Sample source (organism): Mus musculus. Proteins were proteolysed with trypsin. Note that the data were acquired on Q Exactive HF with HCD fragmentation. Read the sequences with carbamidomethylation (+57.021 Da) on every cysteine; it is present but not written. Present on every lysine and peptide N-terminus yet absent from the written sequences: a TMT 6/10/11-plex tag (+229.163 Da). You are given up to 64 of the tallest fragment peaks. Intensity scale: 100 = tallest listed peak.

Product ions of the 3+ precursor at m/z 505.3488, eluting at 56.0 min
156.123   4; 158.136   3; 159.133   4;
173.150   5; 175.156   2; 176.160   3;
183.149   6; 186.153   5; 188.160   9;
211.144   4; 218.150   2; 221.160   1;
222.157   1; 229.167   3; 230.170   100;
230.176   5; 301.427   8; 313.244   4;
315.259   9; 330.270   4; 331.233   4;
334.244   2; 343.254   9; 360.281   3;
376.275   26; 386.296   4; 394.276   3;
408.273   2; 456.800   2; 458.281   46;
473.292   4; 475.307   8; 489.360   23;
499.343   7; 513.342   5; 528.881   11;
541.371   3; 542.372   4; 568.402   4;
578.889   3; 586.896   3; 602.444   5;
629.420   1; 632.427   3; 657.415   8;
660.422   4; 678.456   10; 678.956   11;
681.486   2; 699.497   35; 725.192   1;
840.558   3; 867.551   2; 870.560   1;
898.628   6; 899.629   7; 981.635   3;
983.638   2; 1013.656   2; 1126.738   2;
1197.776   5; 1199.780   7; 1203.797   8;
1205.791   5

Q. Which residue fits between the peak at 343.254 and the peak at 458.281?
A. The distance between the peaks is 115.027, which fits the residue mass of aspartate (D), 115.027.

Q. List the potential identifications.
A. IDKPILK (99%)

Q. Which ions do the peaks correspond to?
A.
| m/z | ion |
|---|---|
| 230.17 | intact tag |
| 315.26 | a(1) |
| 343.25 | b(1) |
| 376.28 | y(1) |
| 408.27 | b(3)^2 |
| 456.80 | b(4)^2 |
| 458.28 | b(2) |
| 489.36 | y(2) |
| 499.34 | prec-18^3 |
| 513.34 | b(5)^2 |
| 528.88 | y(5)^2 |
| 568.40 | int. KPI |
| 602.44 | y(3) |
| 681.49 | y(4)-18 |
| 699.50 | y(4) |